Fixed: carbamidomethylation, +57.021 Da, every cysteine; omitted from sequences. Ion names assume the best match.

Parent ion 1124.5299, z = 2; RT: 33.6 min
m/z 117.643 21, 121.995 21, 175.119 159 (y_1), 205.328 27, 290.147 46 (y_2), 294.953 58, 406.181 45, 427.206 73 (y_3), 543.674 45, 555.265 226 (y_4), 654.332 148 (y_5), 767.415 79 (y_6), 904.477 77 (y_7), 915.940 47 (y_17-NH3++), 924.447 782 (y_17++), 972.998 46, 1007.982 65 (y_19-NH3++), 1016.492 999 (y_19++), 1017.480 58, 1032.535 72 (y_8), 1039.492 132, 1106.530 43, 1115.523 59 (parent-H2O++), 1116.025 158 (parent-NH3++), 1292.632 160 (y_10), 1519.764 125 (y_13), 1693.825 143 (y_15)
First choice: SEPSPGSSGGIMEQHLVQHDR - high, 99%
Molecular formula: C92H146N30O34S; Calculated monoisotopic mass: 2247.0338 Da; Mass error: +5.1 ppm; From protein: Potassium/sodium hyperpolarization-activated cyclic nucleotide-gated channel 3 (HCN3, Q9P1Z3); Organism: Homo sapiens; Measured neutral mass: 2247.045 Da; Order not fixed by the main ion series: S1-E2, P3-S4, P5-G6, G9-I11, M12-E13

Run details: The sample originates from Homo sapiens. Protease used: trypsin. Fragmentation mode: HCD.